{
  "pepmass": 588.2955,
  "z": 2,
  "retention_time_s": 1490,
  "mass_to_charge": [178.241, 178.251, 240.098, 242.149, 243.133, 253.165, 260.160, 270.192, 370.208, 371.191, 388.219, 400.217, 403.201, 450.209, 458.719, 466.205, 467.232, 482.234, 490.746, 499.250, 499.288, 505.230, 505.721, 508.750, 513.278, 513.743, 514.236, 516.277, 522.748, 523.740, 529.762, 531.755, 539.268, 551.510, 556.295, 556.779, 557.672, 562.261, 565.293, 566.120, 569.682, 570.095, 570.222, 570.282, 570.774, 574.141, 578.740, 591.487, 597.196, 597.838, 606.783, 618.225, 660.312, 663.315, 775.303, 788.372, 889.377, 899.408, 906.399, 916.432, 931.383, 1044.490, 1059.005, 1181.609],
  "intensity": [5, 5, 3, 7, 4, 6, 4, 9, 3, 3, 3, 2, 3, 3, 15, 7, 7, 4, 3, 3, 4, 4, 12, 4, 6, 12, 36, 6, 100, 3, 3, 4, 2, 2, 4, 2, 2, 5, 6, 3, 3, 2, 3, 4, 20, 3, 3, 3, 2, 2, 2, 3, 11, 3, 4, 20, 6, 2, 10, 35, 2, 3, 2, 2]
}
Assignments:
- 260.160: y2 +QL
- 388.219: y3 +Q
- 516.277: y4 +Q
- 663.315: y5 +M(+15.99)
- 906.399: y7 +DQ
- 531.755: y8^2 +R
- 270.192: b2 +IR
- 513.278: b4 +DQ
- 660.312: b5 +M(+15.99)
- 788.372: b6 +Q
- 916.432: b7 +Q
- 458.719: b7^2
- 1044.490: b8 +Q
- 522.748: b8^2
- 242.149: y2-H2O
- 243.133: y2-NH3
- 370.208: y3-H2O
- 371.191: y3-NH3
- 499.250: y4-NH3
- 889.377: y7-NH3
- 253.165: b2-NH3
- 899.408: b7-NH3
- 450.209: b7-NH3^2
- 513.743: b8-H2O^2
- 514.236: b8-NH3^2
- 556.295: p-CH4SO^2
Possible sequences: {"IRDQM(+15.99)QQQL": "99%"}
Modifications: oxidation on M5; Error: -0.0 ppm; Intensity explained: 68%; Bond coverage: 7 of 8; Protein match: Lamin-B1 (LMNB1, P20700); Location: 349-357; Observed mass: 1174.576 Da; Stretches of unproven order: D3-Q4

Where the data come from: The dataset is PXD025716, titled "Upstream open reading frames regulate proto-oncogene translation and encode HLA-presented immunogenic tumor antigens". This one is from Homo sapiens. Experimental condition: material: CD34-enriched hematopoietic progenitor cells from mobilized blood; clinical group: benign (no hematological malignancy); extract: HLA class I peptides (W6/32 immunoaffinity); method: nano-LC-MS/MS, Orbitrap Fusion Lumos, CID, positive. These peptides were analyzed without prior protease digestion. Peptides were fragmented with CID.